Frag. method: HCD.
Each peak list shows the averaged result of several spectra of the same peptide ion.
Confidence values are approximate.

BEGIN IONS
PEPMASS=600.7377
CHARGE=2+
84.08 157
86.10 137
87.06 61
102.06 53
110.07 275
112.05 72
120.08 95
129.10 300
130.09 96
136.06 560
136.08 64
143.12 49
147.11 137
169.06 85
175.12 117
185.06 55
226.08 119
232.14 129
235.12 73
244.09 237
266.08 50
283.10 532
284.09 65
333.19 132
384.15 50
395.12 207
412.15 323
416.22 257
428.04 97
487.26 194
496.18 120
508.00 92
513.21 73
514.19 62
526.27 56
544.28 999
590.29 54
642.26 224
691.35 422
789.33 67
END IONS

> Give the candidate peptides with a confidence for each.
Q(-17.03)GNEFGAT(+79.97)TGR
Match probability: 0.90
Runners-up: Q(-17.03)GNEFGATT(+79.97)GR, 0.05

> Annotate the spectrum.
87.06 -> imm(N) | 102.06 -> imm(E) | 120.08 -> imm(F) | 169.06 -> b2 | 175.12 -> y1 | 226.08 -> internal-NE-H2O | 232.14 -> y2 | 244.09 -> internal-NE | 266.08 -> b3-NH3 | 283.10 -> b3 | 333.19 -> y3 | 384.15 -> a4 | 395.12 -> b4-NH3 | 412.15 -> b4 | 416.22 -> y4-H3PO4 | 487.26 -> y5-H3PO4 | 544.28 -> y6-H3PO4 | 642.26 -> y6 | 691.35 -> y7-H3PO4 | 789.33 -> y7

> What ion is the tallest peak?
m/z 544.28 corresponds to y6-H3PO4, i.e. the last 6 residues (GATTGR), charge 1+ after loss of phosphoric acid.

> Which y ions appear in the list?
y1, y2, y3, y6 and y7.